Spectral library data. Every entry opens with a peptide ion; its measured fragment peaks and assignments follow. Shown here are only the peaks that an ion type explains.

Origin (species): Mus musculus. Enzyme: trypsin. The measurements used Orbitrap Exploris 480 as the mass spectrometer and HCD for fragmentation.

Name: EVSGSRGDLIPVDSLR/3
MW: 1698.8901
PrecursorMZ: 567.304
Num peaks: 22
169.134 11 PV-28 internal
175.119 13 y1
197.129 7 PV internal
201.124 33 a2
229.119 6 b2
286.141 3 GDL internal
343.695 27 y6^2
375.235 18 y3
490.264 19 y4
514.293 6 y9^2
589.330 14 y5
669.356 3 y6-17
673.327 3 b7
686.382 100 y6
727.889 3 y14-17^2
736.397 60 y14^2
770.341 32 b8-18
788.347 26 b8
883.425 40 b9-18
901.436 35 b9
986.529 10 a10
1014.525 12 b10
Confidence: very strong, 99%

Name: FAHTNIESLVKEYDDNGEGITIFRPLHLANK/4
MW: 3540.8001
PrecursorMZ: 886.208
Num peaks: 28
261.156 59 y2
332.195 55 y3
356.171 71 b3
445.279 46 y4
684.353 37 b6
685.354 46 b12^2
740.448 19 y13^2
810.746 24 y21^3
811.080 42 y21^3 13C
813.387 26 b7
831.682 35 y29^4
831.933 87 y29^4 13C
832.189 66 y29^4 13C2
881.973 51 y16-17^2
890.494 46 y16^2
900.425 49 b8
995.499 56 b9-18
996.496 57 b9-17
1005.525 31 y18^2
1013.511 63 b9
1062.875 51 y28^3
1087.059 82 y19^2
1112.579 100 b10
1142.585 30 y20-18^2
1143.071 55 y20-17^2
1151.579 82 y20^2
1215.643 74 y21^2
1309.775 52 y11
Confidence: very strong, 99%

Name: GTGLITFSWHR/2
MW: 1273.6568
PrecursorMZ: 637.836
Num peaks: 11
159.077 16 b2
159.092 40 Imm-W
175.119 46 y1
198.088 27 b3-18
301.187 26 a4
329.180 14 b4
585.291 22 y4
732.355 30 y5
833.404 100 y6
946.487 56 y7
1116.591 8 y9
Confidence: very strong, 99%

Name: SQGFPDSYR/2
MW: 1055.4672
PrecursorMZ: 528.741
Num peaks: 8
120.081 21 Imm-F
136.075 28 Imm-Y
175.119 21 y1
216.098 43 b2
273.120 32 b3
425.214 22 y3
637.295 100 y5
841.378 79 y7
Confidence: very strong, 99%

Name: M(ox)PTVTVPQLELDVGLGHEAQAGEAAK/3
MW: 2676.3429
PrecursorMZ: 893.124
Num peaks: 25
201.123 9 y2-17
218.150 9 y2
226.119 17 PQ internal
245.097 19 b2
289.187 9 y3
346.145 7 b3
427.202 10 b4-18
445.211 11 b4
468.244 13 PQLE internal
528.248 14 b5-18
546.270 10 b5
581.329 9 b6-64
627.318 16 b6-18
645.330 10 b6
669.346 9 y14^2
696.356 18 PQLELD internal
745.385 12 y8
1011.477 10 y10
1017.023 70 y20^2
1017.522 100 y20^2 13C
1068.511 14 y11
1238.620 30 y13
1337.707 9 y14
1338.700 10 y14 13C
1694.818 10 y17
Confidence: very strong, 99%

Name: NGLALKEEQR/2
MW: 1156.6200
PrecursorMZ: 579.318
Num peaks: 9
172.072 58 b2
175.120 45 y1
285.157 62 b3
303.179 29 y2
356.192 32 b4
561.262 73 y4
689.359 63 y5
802.436 65 y6
873.481 100 y7
Confidence: very strong, 99%